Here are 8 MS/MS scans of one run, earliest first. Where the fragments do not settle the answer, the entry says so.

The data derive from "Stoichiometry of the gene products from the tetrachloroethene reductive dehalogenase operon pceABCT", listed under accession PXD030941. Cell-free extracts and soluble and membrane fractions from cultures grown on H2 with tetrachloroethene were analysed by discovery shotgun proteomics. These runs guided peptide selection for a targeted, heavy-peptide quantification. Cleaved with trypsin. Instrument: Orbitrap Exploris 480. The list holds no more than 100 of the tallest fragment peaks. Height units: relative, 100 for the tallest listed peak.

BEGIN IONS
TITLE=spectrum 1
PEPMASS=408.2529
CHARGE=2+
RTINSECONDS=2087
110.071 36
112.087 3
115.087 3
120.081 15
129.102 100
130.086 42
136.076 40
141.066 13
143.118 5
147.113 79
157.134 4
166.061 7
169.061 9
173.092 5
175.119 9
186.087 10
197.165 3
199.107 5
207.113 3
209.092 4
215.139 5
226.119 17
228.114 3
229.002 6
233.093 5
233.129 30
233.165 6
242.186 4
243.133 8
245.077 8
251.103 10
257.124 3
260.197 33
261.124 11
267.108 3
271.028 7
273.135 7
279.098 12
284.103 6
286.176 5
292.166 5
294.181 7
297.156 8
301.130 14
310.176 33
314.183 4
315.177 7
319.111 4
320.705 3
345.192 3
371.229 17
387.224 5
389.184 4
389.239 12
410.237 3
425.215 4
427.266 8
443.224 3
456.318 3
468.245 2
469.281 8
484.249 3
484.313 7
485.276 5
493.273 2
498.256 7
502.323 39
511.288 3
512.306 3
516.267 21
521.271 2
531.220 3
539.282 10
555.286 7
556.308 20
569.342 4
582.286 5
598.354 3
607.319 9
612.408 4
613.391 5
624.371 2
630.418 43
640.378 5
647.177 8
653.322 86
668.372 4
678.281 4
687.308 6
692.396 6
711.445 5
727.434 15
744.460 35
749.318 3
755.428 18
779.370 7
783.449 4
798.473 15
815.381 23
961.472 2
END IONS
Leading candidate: ANKIEIK
ID confidence: 0.99
Not ruled out: none close
Intensity explained: 42% | Observed mass: 814.491 Da | Stretches of unproven order: none
Peak identities: 147.113: y1+, 260.197: y2+, 389.239: y3+, 502.323: y4+, 630.418: y5+, 744.460: y6+, 186.087: b2+, 314.183: b3+, 427.266: b4+, 556.308: b5+, 129.102: y1-H2O+, 130.086: y1-NH3+, 242.186: y2-H2O+, 371.229: y3-H2O+, 484.313: y4-H2O+, 612.408: y5-H2O+, 613.391: y5-NH3+, 727.434: y6-NH3+, 169.061: b2-NH3+, 297.156: b3-NH3+, 410.237: b4-NH3+, 539.282: b5-NH3+

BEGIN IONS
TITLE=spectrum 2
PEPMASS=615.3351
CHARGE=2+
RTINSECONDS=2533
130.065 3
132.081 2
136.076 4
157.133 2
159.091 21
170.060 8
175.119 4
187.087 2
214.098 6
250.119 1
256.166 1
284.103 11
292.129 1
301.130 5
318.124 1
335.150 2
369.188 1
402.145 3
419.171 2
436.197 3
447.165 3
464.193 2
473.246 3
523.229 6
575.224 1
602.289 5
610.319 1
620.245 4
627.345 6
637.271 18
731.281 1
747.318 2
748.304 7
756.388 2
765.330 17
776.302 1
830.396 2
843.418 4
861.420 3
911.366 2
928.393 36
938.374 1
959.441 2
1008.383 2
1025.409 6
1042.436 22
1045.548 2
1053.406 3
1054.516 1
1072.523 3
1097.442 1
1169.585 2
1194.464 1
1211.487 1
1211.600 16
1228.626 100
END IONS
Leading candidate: AIAIGTAHGQYK
ID confidence: 0.30
Not ruled out: none close
Observed mass: 1228.656 Da
Peak identities: 861.420: y8+, 1045.548: y10+, 256.166: b3+, 843.418: y8-H2O+, 157.133: a2+, 136.076: immonium Y

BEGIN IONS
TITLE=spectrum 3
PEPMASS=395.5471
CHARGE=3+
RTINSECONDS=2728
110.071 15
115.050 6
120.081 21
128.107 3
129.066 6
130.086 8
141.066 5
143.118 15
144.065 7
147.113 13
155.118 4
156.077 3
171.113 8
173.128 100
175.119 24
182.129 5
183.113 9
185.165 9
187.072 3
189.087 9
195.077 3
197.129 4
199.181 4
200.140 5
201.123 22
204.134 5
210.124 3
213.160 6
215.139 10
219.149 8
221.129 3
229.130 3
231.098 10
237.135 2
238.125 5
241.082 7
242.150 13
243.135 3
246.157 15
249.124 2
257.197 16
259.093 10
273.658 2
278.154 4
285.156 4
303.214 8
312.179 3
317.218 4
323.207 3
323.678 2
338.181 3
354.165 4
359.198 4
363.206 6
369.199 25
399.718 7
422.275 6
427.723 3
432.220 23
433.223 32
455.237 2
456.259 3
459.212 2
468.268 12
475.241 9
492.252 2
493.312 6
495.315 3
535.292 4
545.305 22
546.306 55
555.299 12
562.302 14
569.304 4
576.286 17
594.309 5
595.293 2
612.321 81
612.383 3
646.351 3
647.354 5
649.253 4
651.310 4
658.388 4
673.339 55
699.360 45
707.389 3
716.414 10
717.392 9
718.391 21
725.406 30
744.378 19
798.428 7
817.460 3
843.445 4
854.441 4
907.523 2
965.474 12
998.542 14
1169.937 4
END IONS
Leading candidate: GGASLVHGVQMK selected as M+1
ID confidence: 0.90
Not ruled out: none close
Intensity explained: 13% | Observed mass: 1183.619 Da (M+1 peak) | Stretches of unproven order: G8-Q10
Peak identities: 147.113: y1+, 278.154: y2+, 562.302: y5+, 699.360: y6+, 798.428: y7+, 399.718: y7++, 456.259: y8++, 998.542: y9+, 535.292: y10++, 115.050: b2+, 130.086: y1-NH3+, 110.071: immonium H

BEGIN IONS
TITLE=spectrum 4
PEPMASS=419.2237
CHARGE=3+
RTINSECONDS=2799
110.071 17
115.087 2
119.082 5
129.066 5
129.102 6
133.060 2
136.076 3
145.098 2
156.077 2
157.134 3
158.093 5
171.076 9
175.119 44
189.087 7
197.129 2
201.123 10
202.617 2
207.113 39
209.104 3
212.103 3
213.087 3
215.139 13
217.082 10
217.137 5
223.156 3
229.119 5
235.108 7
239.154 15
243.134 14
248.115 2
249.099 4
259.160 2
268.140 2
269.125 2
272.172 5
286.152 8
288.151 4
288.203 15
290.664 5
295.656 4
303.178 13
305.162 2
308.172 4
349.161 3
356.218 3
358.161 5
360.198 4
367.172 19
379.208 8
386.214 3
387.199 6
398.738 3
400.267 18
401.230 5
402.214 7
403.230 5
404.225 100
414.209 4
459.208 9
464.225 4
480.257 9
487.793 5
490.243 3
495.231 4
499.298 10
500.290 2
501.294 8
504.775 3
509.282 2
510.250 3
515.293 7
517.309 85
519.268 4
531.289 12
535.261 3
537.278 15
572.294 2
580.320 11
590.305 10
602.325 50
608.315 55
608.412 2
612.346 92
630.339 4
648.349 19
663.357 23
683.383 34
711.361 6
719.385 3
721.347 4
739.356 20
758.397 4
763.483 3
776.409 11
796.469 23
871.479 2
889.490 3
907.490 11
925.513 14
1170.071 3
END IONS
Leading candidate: TQHLGAMLTQR
ID confidence: 0.99
Not ruled out: none close
Intensity explained: 50% | Observed mass: 1254.649 Da | Stretches of unproven order: T1-H3
Peak identities: 175.119: y1+, 303.178: y2+, 404.225: y3+, 202.617: y3++, 517.309: y4+, 259.160: y4++, 648.349: y5+, 719.385: y6+, 360.198: y6++, 776.409: y7+, 889.490: y8+, 367.172: b3+, 480.257: b4+, 537.278: b5+, 608.315: b6+, 739.356: b7+, 158.093: y1-NH3+, 286.152: y2-NH3+, 386.214: y3-H2O+, 387.199: y3-NH3+, 499.298: y4-H2O+, 630.339: y5-H2O+, 758.397: y7-H2O+, 871.479: y8-H2O+, 504.775: y9-H2O++, 212.103: b2-H2O+, 213.087: b2-NH3+, 349.161: b3-H2O+, 519.268: b5-H2O+, 590.305: b6-H2O+, 295.656: b6-H2O++, 721.347: b7-H2O+, 509.282: a5+, 580.320: a6+, 711.361: a7+, 129.066: int. GA, 197.129: int. LT-H2O, 215.139: int. LT, 308.172: int. HLG, 379.208: int. QHL, 110.071: immonium H

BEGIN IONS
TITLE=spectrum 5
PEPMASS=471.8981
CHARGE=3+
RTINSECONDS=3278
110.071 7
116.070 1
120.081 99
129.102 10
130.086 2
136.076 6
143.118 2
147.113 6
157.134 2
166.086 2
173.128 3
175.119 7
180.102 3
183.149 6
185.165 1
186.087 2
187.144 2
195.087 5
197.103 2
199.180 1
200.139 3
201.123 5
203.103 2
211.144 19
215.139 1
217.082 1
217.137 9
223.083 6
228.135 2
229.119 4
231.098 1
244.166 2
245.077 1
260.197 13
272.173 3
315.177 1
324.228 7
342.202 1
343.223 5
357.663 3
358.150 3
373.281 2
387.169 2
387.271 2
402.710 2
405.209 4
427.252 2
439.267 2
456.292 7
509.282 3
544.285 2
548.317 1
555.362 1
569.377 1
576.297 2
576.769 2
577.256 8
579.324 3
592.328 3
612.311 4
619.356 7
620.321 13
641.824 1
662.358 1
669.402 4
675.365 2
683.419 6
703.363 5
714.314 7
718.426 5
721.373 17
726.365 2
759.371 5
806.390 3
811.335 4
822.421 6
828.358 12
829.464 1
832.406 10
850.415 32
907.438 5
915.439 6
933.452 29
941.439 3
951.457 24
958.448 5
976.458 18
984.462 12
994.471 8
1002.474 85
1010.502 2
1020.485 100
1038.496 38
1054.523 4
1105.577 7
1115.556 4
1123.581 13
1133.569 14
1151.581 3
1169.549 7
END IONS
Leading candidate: MLDLLNHGDTER
ID confidence: 0.90
Not ruled out: none close
Intensity explained: 9% | Observed mass: 1412.672 Da | Stretches of unproven order: G8-D9, T10-E11
Peak identities: 175.119: y1+, 405.209: y3+, 577.256: y5+, 714.314: y6+, 357.663: y6++, 828.358: y7+, 941.439: y8+, 1054.523: y9+, 1169.549: y10+, 641.824: y11++, 811.335: y7-NH3+, 576.769: y10-NH3++, 217.137: a2+, 110.071: immonium H

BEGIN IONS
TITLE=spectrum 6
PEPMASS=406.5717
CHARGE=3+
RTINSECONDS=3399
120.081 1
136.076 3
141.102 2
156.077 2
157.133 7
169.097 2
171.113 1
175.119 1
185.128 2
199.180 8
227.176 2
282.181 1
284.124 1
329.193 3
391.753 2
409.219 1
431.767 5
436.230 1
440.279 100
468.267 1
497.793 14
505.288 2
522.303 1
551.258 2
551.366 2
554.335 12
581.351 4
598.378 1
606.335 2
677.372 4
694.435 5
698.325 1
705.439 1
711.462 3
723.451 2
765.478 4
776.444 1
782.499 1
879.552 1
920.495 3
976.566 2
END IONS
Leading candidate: AILGSVATHVLH
ID confidence: 0.90
Not ruled out: none close
Intensity explained: 11% | Observed mass: 1216.693 Da | Stretches of unproven order: A1-I2, G4-S5, H9-L11
Peak identities: 156.077: y1+, 505.288: y4+, 606.335: y5+, 677.372: y6+, 776.444: y7+, 920.495: y9+, 185.128: b2+, 157.133: a2+

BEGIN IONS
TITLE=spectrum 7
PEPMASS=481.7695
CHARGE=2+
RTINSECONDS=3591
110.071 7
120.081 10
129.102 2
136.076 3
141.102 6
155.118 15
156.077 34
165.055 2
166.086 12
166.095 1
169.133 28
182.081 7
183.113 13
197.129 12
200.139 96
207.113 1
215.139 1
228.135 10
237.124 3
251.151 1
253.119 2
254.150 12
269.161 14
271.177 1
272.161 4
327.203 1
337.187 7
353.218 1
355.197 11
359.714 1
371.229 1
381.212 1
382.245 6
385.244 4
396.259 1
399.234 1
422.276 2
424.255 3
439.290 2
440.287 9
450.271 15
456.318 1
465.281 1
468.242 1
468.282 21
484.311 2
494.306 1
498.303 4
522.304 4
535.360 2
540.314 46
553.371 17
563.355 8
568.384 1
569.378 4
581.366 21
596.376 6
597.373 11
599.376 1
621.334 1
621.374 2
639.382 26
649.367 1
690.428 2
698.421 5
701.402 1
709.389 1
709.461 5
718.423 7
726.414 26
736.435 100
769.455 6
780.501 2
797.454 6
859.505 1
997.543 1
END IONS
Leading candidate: RLEVVEAF
ID confidence: 0.70
Not ruled out: none close
Observed mass: 961.524 Da
Peak identities: 166.086: y1+, 237.124: y2+, 399.234: b3+, 498.303: b4+, 597.373: b5+, 726.414: b6+, 797.454: b7+, 709.389: b6-NH3+, 355.197: b6-NH3++, 569.378: a5+, 698.421: a6+, 769.455: a7+, 120.081: immonium F

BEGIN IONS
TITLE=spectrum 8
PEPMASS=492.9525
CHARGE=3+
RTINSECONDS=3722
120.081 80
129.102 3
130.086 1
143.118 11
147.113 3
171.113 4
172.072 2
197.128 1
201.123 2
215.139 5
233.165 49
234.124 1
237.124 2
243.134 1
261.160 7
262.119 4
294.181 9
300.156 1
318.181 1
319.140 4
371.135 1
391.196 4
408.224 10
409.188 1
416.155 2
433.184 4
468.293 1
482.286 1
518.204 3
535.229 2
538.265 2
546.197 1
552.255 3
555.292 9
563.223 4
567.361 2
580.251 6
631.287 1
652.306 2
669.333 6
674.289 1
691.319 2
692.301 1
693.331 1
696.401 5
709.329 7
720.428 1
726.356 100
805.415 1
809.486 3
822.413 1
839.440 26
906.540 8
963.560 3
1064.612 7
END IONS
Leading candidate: GIEITGPLEVAHLK
ID confidence: 0.90
Not ruled out: none close
Intensity explained: 12% | Observed mass: 1475.836 Da | Stretches of unproven order: G1-I2, A11-L13
Peak identities: 147.113: y1+, 468.293: y4+, 567.361: y5+, 696.401: y6+, 809.486: y7+, 906.540: y8+, 963.560: y9+, 482.286: y9++, 1064.612: y10+, 171.113: b2+, 300.156: b3+, 129.102: y1-H2O+, 130.086: y1-NH3+, 143.118: a2+